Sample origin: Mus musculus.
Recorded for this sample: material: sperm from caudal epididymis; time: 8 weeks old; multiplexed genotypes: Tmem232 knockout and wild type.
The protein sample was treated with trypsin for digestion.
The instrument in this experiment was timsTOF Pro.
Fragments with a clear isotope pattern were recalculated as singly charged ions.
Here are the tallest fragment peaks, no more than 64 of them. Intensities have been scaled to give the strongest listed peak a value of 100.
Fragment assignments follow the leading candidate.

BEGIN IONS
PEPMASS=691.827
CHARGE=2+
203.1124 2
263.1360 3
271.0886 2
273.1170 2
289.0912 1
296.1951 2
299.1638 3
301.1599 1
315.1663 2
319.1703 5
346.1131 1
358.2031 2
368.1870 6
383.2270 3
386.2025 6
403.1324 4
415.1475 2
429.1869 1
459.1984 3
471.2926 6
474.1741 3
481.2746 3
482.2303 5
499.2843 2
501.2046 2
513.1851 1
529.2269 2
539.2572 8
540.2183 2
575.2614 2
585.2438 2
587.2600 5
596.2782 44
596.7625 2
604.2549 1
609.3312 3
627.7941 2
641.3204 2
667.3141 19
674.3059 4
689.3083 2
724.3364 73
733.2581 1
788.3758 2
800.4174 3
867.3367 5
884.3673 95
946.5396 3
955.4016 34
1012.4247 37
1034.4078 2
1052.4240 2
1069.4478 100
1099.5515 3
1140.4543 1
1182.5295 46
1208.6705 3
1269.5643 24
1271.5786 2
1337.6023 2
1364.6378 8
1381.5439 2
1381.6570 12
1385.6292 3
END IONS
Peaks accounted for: y3+ +GSR = 319.1703, y4+ +Y = 482.2303, y5+ +G = 539.2572, y6+ +G = 596.2782, y7+ +A = 667.3141, y8+ +G = 724.3364, y9+ +C[+57.0215] = 884.3673, y10+ +A = 955.4016, y11+ +G = 1012.4247, y12+ +G = 1069.4478, y13+ +L = 1182.5295, y14+ +S = 1269.5643, b6+ = 499.2843, y3-H2O+ = 301.1599, y9-NH3+ = 867.3367, y12-NH3+ = 1052.4240, b3-H2O+ = 296.1951, b6-H2O+ = 481.2746, a6+ = 471.2926, int(SLGG) = 315.1663
Top hit: ISLGGAC[+57.0215]GAGGYGSR (confidence 0.99)
Molecular formula: C56H91N19O20S | Monoisotopic mass: 1381.6408 Da | Intensity explained: 81% | Bonds covered: 12 of 14 | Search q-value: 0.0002 | Source protein: Keratin, type II cytoskeletal 5 (Krt5, Q922U2) | Residues: 46-60 | Species: Mus musculus | Neutral mass: 1381.639 Da | Residues whose order the peaks leave open: G13-R15